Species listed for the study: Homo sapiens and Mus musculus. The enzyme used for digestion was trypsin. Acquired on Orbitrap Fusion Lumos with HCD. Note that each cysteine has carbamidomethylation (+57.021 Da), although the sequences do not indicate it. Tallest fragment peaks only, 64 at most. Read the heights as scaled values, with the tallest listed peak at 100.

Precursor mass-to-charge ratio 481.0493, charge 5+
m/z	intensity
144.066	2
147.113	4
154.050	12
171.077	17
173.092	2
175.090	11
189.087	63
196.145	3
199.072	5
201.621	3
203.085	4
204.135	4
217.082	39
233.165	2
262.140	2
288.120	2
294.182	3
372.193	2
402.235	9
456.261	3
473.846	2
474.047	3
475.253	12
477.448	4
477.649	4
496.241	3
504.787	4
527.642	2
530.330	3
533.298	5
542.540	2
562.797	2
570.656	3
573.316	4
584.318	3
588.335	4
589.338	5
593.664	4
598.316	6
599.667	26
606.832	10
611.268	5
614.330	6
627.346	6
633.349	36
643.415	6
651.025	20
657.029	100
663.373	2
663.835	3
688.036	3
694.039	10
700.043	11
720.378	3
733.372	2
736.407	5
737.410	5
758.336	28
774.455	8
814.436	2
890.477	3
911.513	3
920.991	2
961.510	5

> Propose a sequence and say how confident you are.
SESEATSERVLFGPHMLKPTGK (0.99)

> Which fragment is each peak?
147.11 → y1
204.14 → y2
402.24 → y4
201.62 → y4++
530.33 → y5
643.42 → y6
774.46 → y7
911.51 → y8
456.26 → y8++
504.79 → y9++
533.30 → y10++
606.83 → y11++
663.37 → y12++
527.64 → y14+++
570.66 → y15+++
599.67 → y16+++
633.35 → y17+++
657.03 → y18+++
700.04 → y19+++
217.08 → b2
733.37 → b20+++
598.32 → y11-NH3++
890.48 → y16-NH3++
199.07 → b2-H2O
189.09 → a2
477.45 → precursor-H2O^5
477.65 → precursor-NH3^5
173.09 → int. AT
288.12 → int. SEA

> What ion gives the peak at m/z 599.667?
The peak at m/z 599.667 belongs to y16+++, i.e. the last 16 residues (SERVLFGPHMLKPTGK), charge 3+.

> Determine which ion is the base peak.
The peak at m/z 657.029 belongs to y18+++, i.e. the last 18 residues (ATSERVLFGPHMLKPTGK), charge 3+.

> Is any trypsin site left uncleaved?
The chain stayed uncut after R9, which makes 1.